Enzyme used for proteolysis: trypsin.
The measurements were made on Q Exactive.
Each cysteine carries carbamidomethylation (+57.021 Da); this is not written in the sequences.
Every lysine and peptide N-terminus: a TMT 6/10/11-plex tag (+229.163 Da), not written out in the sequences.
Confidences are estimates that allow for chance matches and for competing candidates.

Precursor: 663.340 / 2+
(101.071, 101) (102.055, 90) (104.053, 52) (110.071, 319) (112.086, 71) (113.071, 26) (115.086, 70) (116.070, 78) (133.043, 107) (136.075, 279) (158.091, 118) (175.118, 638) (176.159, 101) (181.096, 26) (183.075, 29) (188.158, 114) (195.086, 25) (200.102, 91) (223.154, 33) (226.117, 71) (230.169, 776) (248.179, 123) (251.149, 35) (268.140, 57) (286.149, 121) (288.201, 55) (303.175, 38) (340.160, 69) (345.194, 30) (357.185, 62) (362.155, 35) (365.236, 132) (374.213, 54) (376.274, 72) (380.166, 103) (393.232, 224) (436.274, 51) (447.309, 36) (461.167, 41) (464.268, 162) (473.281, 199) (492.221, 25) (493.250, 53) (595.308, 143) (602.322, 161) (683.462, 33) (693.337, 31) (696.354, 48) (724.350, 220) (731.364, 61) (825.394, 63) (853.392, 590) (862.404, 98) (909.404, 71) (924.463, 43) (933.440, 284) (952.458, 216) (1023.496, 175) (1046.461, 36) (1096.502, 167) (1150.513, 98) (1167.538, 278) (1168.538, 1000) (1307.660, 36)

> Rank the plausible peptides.
YAMEEVAQR (0.99)

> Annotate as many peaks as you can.
101.071: immonium Q; 102.055: immonium E; 104.053: immonium M; 112.086: immonium R-NH3; 136.075: immonium Y; 158.091: y1-NH3; 175.118: y1; 200.102: int AQ; 230.169: cleaved tag; 286.149: y2-NH3; 303.175: y2; 357.185: y3-NH3; 365.236: a1; 374.213: y3; 393.232: b1; 436.274: a2; 461.167: int AMEE; 464.268: b2; 473.281: y4; 595.308: b3; 602.322: y5; 696.354: a4; 724.350: b4; 731.364: y6; 825.394: a5; 853.392: b5; 862.404: y7; 924.463: a6; 933.440: y8; 952.458: b6; 1023.496: b7

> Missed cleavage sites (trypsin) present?
No site was missed.

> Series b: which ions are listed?
b1, b2, b3, b4, b5, b6 and b7.